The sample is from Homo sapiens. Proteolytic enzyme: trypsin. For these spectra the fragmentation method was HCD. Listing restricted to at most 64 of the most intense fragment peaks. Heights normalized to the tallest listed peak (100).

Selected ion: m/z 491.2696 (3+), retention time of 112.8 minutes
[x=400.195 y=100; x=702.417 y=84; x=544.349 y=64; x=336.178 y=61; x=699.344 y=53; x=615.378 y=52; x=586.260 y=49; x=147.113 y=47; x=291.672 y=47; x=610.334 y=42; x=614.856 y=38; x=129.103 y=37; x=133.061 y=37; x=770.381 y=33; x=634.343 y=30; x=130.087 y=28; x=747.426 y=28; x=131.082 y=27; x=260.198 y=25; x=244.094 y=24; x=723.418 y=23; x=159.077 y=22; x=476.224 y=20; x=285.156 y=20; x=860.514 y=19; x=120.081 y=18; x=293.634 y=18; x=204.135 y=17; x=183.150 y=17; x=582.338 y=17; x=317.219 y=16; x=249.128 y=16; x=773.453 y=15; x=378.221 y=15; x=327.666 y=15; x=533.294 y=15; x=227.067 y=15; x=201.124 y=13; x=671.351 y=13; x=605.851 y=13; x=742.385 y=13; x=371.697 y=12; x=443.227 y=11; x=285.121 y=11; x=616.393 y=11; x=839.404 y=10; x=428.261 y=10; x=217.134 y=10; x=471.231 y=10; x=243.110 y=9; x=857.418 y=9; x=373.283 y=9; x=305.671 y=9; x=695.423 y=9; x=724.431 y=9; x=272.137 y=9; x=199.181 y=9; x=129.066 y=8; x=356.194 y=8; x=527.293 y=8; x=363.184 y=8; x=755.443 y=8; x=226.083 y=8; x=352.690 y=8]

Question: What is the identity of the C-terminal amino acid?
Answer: Lysine (K).

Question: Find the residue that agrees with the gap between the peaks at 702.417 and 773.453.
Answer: The residue mass of alanine (A) is 71.037, which matches the gap of 71.036.

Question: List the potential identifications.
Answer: DQARDLASAGNLLK (prob. 99%)

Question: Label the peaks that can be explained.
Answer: 147.113 = y1 | 260.198 = y2 | 373.283 = y3 | 544.349 = y5 | 702.417 = y7 | 773.453 = y8 | 614.856 = y12^2 | 244.094 = b2 | 471.231 = b4 | 586.260 = b5 | 293.634 = b5^2 | 699.344 = b6 | 770.381 = b7 | 857.418 = b8 | 129.103 = y1-H2O | 130.087 = y1-NH3 | 755.443 = y8-H2O | 378.221 = y8-H2O^2 | 605.851 = y12-H2O^2 | 226.083 = b2-H2O | 227.067 = b2-NH3 | 285.121 = b5-NH3^2 | 839.404 = b8-H2O | 671.351 = a6 | 742.385 = a7 | 129.066 = internal AG | 131.082 = internal AS-CO | 159.077 = internal AS | 243.110 = internal AGN | 285.156 = internal GNL | 356.194 = internal AGNL
Probably mixed in: RDQPIILTSELGK/3 at m/z 490.62, with 204.135 = y2 | 272.137 = b2 | 317.219 = y3 | 400.195 = b3 | 533.294 = y5 | 610.334 = b5 | 634.343 = y6 | 723.418 = b6 | 747.426 = y7 | 860.514 = y8